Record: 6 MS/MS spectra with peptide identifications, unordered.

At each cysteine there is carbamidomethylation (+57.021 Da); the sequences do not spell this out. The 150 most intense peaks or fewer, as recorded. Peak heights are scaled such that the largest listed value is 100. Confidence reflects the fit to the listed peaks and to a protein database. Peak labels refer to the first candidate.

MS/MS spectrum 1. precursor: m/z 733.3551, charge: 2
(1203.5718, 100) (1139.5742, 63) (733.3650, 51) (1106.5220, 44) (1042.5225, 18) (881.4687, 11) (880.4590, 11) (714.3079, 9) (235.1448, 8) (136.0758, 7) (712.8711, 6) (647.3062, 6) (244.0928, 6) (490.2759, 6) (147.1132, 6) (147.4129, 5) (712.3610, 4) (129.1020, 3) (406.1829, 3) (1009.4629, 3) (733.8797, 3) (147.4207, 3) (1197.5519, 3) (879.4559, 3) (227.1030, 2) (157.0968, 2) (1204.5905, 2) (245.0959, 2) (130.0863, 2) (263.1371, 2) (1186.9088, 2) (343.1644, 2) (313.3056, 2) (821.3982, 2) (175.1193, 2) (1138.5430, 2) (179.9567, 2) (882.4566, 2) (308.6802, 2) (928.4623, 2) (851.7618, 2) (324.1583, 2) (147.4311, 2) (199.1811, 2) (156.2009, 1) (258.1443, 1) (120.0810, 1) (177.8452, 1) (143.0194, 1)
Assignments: 147.1132 -> y(1) +K, 490.2759 -> y(4) +PM[Oxidation]V, 1009.4629 -> y(8), 1106.5220 -> y(9) +P, 1203.5718 -> y(10) +P, 263.1371 -> b(2) +YV, 129.1020 -> y(1)-18, 130.0863 -> y(1)-17, 1042.5225 -> y(9)-64, 1139.5742 -> y(10)-64, 235.1448 -> a(2), 227.1030 -> internal PE, 245.0959 -> internal PM[Oxidation], 324.1583 -> internal PPE, 714.3079 -> internal PPEEFN, 120.0810 -> imm. F, 136.0758 -> imm. Y
Match: YVPPEEFNPM[Oxidation]VK, strong, 90%
Share of listed intensity explained: 66%
Backbone bonds with an ion: 5 of 11

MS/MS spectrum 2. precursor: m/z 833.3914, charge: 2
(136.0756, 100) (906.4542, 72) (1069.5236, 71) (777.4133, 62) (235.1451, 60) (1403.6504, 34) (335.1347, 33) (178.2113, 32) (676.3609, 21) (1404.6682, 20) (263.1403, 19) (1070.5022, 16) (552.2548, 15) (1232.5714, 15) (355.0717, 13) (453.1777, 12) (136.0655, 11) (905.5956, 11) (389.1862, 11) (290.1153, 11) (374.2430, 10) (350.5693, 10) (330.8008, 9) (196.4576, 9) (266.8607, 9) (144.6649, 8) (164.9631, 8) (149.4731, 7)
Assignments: 374.2430 -> y(3) +NIK, 676.3609 -> y(6) +SSQ, 777.4133 -> y(7) +T, 906.4542 -> y(8) +E, 1069.5236 -> y(9) +Y, 1232.5714 -> y(10) +Y, 1403.6504 -> y(12) +GN, 263.1403 -> b(2) +VY, 235.1451 -> a(2), 335.1347 -> internal YGN, 136.0756 -> imm. Y
Match: VYGNYYETSSQNIK, very strong, 99%
Share of listed intensity explained: 70%
Backbone bonds with an ion: 7 of 13

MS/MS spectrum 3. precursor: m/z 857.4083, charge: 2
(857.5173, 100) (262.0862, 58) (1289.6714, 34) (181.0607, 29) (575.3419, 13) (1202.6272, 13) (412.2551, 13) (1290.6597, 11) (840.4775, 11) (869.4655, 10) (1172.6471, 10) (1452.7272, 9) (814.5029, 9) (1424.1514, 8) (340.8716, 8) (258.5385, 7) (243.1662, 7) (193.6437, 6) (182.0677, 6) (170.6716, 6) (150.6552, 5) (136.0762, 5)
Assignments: 575.3419 -> y(5), 1202.6272 -> y(11), 1289.6714 -> y(12) +S, 1452.7272 -> y(13) +Y, 262.0862 -> b(2) +NM[Oxidation], 136.0762 -> imm. Y
Match: NM[Oxidation]YSSAQNNISDLLK, strong, 90%
Share of listed intensity explained: 35%
Backbone bonds with an ion: 4 of 14

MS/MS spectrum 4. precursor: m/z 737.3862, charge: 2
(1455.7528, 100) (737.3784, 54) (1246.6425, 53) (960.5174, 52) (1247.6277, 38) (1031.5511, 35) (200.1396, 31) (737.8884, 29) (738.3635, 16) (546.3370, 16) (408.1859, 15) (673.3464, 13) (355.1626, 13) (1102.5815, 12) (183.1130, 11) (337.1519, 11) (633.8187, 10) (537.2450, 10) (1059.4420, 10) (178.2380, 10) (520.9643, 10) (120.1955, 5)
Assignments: 546.3370 -> y(5), 960.5174 -> y(9), 1031.5511 -> y(10) +A, 1102.5815 -> y(11) +A, 1246.6425 -> y(13) +GS, 355.1626 -> b(4)-17, 200.1396 -> a(2)
Match: QVGSAAGELDAATRK, strong, 90%
Share of listed intensity explained: 38%
Backbone bonds with an ion: 5 of 14

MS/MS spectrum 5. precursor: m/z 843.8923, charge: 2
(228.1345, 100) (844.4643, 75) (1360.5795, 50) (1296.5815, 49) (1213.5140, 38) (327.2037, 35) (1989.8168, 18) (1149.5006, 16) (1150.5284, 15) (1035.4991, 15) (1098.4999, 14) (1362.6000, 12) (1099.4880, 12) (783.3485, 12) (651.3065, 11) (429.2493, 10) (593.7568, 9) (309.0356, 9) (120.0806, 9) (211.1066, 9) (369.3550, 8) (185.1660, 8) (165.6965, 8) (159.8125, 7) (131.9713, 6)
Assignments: 651.3065 -> y(5), 1098.4999 -> y(9), 1213.5140 -> y(10) +D, 1360.5795 -> y(11) +F, 228.1345 -> b(2) +LN, 327.2037 -> b(3) +V, 1296.5815 -> y(11)-64, 211.1066 -> b(2)-17, 120.0806 -> imm. F
Match: LNVFDGDQFDIM[Oxidation]TR, strong, 90%
Share of listed intensity explained: 57%
Backbone bonds with an ion: 5 of 13

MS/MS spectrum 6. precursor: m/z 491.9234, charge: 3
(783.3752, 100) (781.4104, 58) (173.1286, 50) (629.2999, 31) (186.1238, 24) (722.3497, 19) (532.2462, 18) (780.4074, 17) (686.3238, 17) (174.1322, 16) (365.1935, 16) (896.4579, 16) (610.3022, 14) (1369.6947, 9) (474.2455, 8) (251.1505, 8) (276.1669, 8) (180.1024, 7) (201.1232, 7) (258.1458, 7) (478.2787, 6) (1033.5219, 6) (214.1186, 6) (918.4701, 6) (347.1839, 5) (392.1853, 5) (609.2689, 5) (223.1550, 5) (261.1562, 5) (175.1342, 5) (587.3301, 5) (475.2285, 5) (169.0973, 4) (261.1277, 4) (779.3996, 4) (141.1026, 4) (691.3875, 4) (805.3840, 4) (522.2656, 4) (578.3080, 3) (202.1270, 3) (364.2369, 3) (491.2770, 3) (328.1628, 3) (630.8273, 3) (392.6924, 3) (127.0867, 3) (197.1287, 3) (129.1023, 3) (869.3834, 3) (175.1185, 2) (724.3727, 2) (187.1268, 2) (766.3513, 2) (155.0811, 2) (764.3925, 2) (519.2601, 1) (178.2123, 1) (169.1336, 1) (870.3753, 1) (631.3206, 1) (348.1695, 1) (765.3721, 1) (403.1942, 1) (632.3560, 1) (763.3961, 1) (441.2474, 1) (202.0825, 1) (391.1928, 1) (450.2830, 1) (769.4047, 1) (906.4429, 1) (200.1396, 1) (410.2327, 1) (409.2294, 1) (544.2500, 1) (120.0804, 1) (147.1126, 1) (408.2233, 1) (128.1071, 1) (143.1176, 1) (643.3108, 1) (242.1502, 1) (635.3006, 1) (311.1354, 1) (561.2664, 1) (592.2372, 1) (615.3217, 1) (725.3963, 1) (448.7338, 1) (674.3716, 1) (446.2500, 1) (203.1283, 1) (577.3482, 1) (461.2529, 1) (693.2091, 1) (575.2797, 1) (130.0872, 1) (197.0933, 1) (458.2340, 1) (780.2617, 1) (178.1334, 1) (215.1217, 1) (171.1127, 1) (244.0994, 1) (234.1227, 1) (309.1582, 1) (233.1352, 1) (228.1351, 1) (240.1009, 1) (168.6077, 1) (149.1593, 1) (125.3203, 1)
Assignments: 175.1185 -> y(1) +R, 475.2285 -> y(4) +GNE, 532.2462 -> y(5) +G, 629.2999 -> y(6) +P, 686.3238 -> y(7) +G, 783.3752 -> y(8) +P, 392.1853 -> y(8)(2+), 896.4579 -> y(9) +L, 448.7338 -> y(9)(2+), 1033.5219 -> y(10) +H, 630.8273 -> y(12)(2+) +NI, 214.1186 -> b(2) +NV, 328.1628 -> b(3) +N, 441.2474 -> b(4) +I, 578.3080 -> b(5) +H, 691.3875 -> b(6) +L, 765.3721 -> y(8)-18, 766.3513 -> y(8)-17, 197.0933 -> b(2)-17, 311.1354 -> b(3)-17, 674.3716 -> b(6)-17, 186.1238 -> a(2), 127.0867 -> internal PG-28, 155.0811 -> internal PG, 200.1396 -> internal NI-28, 223.1550 -> internal IH-28, 228.1351 -> internal NI, 251.1505 -> internal IH, 309.1582 -> internal PGPG, 364.2369 -> internal IHL, 365.1935 -> internal NIH, 478.2787 -> internal NIHL, 187.1268 -> a(2)+i, 215.1217 -> b(2)+i
Match: NVNIHLPGPGGNER, very strong, 99%
Share of listed intensity explained: 47%
Backbone bonds with an ion: 10 of 13

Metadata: The study covers Spodoptera frugiperda and Trichoplusia ni. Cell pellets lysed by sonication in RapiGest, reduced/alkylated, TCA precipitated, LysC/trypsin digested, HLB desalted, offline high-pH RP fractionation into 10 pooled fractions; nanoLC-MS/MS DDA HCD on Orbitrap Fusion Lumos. The proteins underwent trypsin digestion. Processing: isotope clusters collapsed and converted to charge 1; other peaks left as measured.